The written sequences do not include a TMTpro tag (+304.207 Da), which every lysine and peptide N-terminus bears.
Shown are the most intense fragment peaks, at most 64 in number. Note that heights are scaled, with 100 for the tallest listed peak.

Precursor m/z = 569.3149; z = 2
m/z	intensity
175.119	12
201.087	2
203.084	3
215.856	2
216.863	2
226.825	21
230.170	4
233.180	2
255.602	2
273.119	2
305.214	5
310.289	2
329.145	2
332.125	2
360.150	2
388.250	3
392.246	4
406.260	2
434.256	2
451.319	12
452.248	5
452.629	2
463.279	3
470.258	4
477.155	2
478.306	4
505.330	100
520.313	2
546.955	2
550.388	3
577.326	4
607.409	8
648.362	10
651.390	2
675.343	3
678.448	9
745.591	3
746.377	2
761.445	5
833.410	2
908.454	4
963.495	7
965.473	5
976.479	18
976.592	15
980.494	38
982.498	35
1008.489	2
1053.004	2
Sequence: SAGGALSDR
Conf.: 75%
Next best: SAGGAISDR, 10%
Observed mass: 1136.615 Da
Annotation, taking the likeliest candidate:
- y1, 175.119
- y7, 675.343
- y8, 746.377
- b1, 392.246
- b2, 463.279
- b4, 577.326
- b5, 648.362
- b6, 761.445
- b8, 963.495
- y2-NH3, 273.119
- y3-NH3, 360.150
- whole tag, 305.214

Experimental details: Digestion of the proteins employed trypsin. Instrument of acquisition: Orbitrap Fusion Lumos.